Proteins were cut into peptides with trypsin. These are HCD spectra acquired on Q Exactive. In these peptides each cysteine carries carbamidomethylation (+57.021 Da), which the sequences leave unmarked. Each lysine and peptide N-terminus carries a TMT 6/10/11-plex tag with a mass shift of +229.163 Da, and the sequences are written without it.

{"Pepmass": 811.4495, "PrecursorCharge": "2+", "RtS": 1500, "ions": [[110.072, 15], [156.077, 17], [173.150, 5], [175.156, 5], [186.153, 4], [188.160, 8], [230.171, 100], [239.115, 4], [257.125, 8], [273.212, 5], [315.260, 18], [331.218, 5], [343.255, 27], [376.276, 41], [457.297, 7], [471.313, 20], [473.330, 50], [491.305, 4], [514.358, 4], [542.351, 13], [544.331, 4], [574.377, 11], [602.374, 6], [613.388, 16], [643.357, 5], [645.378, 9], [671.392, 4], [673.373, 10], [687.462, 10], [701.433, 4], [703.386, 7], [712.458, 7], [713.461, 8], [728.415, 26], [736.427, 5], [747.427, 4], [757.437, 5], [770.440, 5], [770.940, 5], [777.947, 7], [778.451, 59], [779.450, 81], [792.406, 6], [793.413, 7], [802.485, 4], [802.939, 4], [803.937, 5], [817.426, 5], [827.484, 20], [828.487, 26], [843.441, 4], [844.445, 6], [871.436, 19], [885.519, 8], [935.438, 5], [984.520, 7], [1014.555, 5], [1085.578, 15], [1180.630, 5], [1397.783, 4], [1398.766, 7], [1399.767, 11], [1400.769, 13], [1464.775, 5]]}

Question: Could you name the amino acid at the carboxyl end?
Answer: K, that is, lysine.

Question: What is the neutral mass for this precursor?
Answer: Evaluating 2 × (m/z − 1.00728) gives 1620.884 Da.

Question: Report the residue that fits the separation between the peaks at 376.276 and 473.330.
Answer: A difference of 97.054 is observed; it matches proline (P), residue mass 97.053.

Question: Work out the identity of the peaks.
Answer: 376.28 [y1] | 473.33 [y2] | 574.38 [y3] | 687.46 [y4] | 802.49 [y5] | 343.26 [b1] | 457.30 [b2] | 544.33 [b3] | 673.37 [b4] | 935.44 [b6] | 871.44 [b6-64] | 984.52 [b7-64] | 315.26 [a1] | 645.38 [a4] | 779.45 [prec-64^2] | 802.94 [prec-17^2] | 230.17 [tag ion]

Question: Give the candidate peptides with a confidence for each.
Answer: LNSEM(+15.99)DITPK
Chance of being right: 0.99

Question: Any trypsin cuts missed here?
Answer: It has none.

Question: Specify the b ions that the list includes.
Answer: b1, b2, b3, b4 and b6.

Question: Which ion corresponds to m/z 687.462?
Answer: m/z 687.462, ion y4, the last 4 residues (ITPK), charge 1+.

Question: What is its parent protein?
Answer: Myoferlin (MYOF, Q9NZM1), residues 1238 to 1247.